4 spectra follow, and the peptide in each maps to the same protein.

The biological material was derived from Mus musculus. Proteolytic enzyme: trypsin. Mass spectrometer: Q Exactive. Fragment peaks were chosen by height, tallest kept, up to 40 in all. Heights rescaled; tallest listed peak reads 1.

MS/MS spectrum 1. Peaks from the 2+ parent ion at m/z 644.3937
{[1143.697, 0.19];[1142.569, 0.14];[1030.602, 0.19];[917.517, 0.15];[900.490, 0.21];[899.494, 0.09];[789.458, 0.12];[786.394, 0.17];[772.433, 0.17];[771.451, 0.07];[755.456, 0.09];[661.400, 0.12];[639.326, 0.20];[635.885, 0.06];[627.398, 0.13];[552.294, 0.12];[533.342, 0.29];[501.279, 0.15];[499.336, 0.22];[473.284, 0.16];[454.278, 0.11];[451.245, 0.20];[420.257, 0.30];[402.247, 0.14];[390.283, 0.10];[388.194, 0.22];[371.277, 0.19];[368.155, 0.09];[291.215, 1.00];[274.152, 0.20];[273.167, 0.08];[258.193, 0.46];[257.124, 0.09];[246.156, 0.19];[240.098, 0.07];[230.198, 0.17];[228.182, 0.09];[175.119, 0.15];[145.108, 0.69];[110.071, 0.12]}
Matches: {"(+144.10)-LIQQQLEK(+144.10)": "99%"}
Peaks accounted for: y1 +K(+144.10) = 291.215; y2 +E = 420.257; y3 +L = 533.342; y4 +Q = 661.400; y5 +Q = 789.458; y6 +Q = 917.517; y7 +I = 1030.602; b1 +(+144.10)-L = 258.193; b2 +I = 371.277; b3 +Q = 499.336; b4 +Q = 627.398; b5 +Q = 755.456; y2-H2O = 402.247; y5-H2O = 771.451; y5-NH3 = 772.433; y6-NH3 = 900.490; a1 = 230.198; p-NH3²⁺ = 635.885; int QQ = 257.124; tag ion = 145.108

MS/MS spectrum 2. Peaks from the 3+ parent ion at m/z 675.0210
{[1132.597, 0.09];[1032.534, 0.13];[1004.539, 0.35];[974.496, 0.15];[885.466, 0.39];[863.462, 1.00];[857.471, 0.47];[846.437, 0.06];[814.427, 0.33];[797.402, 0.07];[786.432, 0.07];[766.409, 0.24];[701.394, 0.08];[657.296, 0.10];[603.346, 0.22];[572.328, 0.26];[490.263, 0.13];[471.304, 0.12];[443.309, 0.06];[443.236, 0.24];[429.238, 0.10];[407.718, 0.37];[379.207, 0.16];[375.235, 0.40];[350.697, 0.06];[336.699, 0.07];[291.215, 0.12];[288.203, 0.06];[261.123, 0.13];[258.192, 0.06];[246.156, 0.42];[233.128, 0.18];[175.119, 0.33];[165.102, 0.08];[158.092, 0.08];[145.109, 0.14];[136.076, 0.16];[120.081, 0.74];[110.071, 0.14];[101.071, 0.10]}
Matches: {"(+144.10)-RVGDGAGGAFQPYLDSLR": "99%"}
Peaks accounted for: y1 +R = 175.119; y2 +L = 288.203; y3 +S = 375.235; y4 +D = 490.263; y5 +L = 603.346; y6 +Y = 766.409; y7 +P = 863.462; b4 = 572.328; b6²⁺ +GA = 350.697; b7²⁺ +G = 379.207; b8 +G = 814.427; b8²⁺ = 407.718; b9 +A = 885.466; b9²⁺ = 443.236; b10 +F = 1032.534; y1-NH3 = 158.092; y7-NH3 = 846.437; y8-NH3 = 974.496; b8-NH3 = 797.402; a8 = 786.432; a9 = 857.471; a10 = 1004.539; int PY-CO = 233.128; int PY = 261.123; imm. Q = 101.071; imm. F = 120.081; imm. Y = 136.076; tag ion = 145.109

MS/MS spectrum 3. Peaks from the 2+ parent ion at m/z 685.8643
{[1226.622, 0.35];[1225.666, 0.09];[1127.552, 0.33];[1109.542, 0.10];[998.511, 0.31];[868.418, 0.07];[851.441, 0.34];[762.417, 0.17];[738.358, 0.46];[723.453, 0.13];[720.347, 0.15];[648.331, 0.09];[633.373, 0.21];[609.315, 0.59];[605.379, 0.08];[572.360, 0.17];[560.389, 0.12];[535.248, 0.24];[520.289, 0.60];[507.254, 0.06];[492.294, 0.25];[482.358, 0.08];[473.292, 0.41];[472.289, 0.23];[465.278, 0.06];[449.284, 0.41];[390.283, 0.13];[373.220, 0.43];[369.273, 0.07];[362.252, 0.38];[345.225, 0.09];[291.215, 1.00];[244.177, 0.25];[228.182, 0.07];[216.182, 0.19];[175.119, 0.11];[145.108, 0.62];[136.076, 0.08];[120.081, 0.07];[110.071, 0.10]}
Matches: {"(+144.10)-VEFLEC(+57.02)SAK(+144.10)": "99%"}
Peaks accounted for: y1 +K(+144.10) = 291.215; y2 +A = 362.252; y3 +S = 449.284; y4 +C(+57.02) = 609.315; y5 +E = 738.358; y6 +L = 851.441; y7 +F = 998.511; y8 +E = 1127.552; b1 +(+144.10)-V = 244.177; b2 +E = 373.220; b3 +F = 520.289; b4 +L = 633.373; b5 +E = 762.417; y5-H2O = 720.347; y8-H2O = 1109.542; a1 = 216.182; a2 = 345.225; a3 = 492.294; a4 = 605.379; imm. F = 120.081; tag ion = 145.108

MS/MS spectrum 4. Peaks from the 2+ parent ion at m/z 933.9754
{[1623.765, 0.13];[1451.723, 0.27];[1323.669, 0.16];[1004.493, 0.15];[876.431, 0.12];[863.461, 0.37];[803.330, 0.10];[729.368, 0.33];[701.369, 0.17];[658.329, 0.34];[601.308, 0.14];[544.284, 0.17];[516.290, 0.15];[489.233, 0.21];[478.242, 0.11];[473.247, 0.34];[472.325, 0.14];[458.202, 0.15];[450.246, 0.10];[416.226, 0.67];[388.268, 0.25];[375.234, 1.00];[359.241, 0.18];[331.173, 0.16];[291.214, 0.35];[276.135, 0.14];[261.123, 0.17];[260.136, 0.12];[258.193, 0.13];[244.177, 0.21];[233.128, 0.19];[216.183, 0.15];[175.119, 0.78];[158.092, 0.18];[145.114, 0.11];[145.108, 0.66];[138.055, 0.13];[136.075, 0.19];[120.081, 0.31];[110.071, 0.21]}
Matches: {"(+144.10)-VGDGAGGAFQPYLDSLR": "99%"}
Peaks accounted for: y1 +R = 175.119; y3 +SL = 375.234; y7 = 863.461; y12 = 1323.669; y14 +GA = 1451.723; y16 +GD = 1623.765; b1 +(+144.10)-V = 244.177; b3 +GD = 416.226; b4 +G = 473.247; b5 +A = 544.284; b6 +G = 601.308; b7 +G = 658.329; b8 +A = 729.368; b9 +F = 876.431; b10 +Q = 1004.493; y1-NH3 = 158.092; a1 = 216.183; a5 = 516.290; a8 = 701.369; int PY-CO = 233.128; int PY = 261.123; int FQ = 276.135; int PYLD = 489.233; imm. F = 120.081; imm. Y = 136.075; tag ion = 145.108

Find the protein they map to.
Signal recognition particle receptor subunit beta (Srprb, P47758).

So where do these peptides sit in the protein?
RVGDGAGGAFQPYLDSLR (8-25), VGDGAGGAFQPYLDSLR (9-25), LIQQQLEK (190-197), VEFLECSAK (239-247).

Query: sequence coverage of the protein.
13%, that is 35 of 269 residues.